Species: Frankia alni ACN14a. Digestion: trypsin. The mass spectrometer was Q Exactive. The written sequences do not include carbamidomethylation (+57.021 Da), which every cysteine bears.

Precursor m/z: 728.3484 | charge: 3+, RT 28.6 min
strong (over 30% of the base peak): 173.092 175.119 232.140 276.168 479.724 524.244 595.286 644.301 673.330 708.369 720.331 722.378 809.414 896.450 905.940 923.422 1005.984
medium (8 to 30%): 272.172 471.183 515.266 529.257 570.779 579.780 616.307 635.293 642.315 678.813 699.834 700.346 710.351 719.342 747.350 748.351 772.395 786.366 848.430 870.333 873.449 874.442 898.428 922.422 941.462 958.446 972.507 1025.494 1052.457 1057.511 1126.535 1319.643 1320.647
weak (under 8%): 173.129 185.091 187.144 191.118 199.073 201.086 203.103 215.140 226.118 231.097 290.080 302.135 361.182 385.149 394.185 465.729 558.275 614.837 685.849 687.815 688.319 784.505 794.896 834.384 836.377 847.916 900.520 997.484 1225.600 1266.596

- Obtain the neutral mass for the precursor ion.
  2182.023 Da, calculated as (m/z − 1.00728) × 3.

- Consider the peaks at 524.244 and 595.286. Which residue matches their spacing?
  The difference is 71.042, which corresponds to alanine (A), residue mass 71.037.

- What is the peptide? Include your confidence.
  1. TAEAHRYEVTESTLAYEGR (confident, 99%)

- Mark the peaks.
  173.092 (b2), 175.119 (y1), 187.144 (int. TL-CO), 201.086 (int. AE), 203.103 (int. TE-CO), 215.140 (int. TL), 231.097 (int. TE), 232.140 (y2), 302.135 (b3), 361.182 (y3), 479.724 (b8 2+), 524.244 (y4), 529.257 (b9 2+), 570.779 (b10-H2O 2+), 579.780 (b10 2+), 595.286 (y5), 635.293 (b11-H2O 2+), 644.301 (b11 2+), 678.813 (b12-H2O 2+), 687.815 (b12 2+), 688.319 (b12 2+ M+1), 708.369 (y6), 786.366 (b14-NH3 2+), 794.896 (b14 2+), 809.414 (y7), 896.450 (y8), 905.940 (y15 2+), 941.462 (y16 2+), 958.446 (b8), 1005.984 (y17 2+), 1025.494 (y9), 1057.511 (b9), 1126.535 (y10), 1225.600 (y11)

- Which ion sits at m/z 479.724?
  m/z 479.724 is labelled b8 2+, which refers to the first 8 residues (TAEAHRYE), charge 2+.

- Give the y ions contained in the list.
  y1, y2, y3, y4, y5, y6, y7, y8, y9, y10, y11, y15, y16 and y17.

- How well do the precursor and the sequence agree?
  The calculated value is m/z 728.3503, and the resulting error is -2.6 ppm.